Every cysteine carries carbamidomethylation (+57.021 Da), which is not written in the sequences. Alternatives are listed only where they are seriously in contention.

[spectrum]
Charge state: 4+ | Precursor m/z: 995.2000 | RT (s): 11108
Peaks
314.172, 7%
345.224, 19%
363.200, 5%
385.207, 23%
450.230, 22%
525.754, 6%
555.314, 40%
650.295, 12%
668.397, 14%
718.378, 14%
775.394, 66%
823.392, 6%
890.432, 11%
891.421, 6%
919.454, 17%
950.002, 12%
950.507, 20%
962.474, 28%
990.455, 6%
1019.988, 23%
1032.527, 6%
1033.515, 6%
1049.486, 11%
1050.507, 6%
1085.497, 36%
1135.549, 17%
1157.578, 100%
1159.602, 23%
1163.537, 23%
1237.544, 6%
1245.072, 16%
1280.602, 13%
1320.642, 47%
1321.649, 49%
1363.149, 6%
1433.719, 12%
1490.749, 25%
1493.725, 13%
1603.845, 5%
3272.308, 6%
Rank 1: LSGNMFSTGSGNTYAYGVMDSGYRPNLSPEEAYDLGR with an M+1 precursor - 80% / LSGNMFSTGSGN(deam)TYAYGVMDSGYRPNLSPEEAYDLGR - 5%
Protein: Proteasome subunit beta type-8 (PSMB8, P28062)
Precursor neutral mass: 3976.771 Da (M+1 peak)
Labelled peaks (best match): {"y3": 345.224, "y7": 823.392, "y9": 1049.486, "y15^2": 890.432, "y17^2": 962.474, "y18^2": 1019.988, "y19^2": 1085.497, "y21^2": 1163.537, "y22^2": 1245.072, "y23^2": 1280.602, "b6": 650.295, "precursor-H2O^4": 990.455}

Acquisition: Material from Homo sapiens was analysed. Proteins were proteolysed with trypsin. Which fragmentation method? HCD.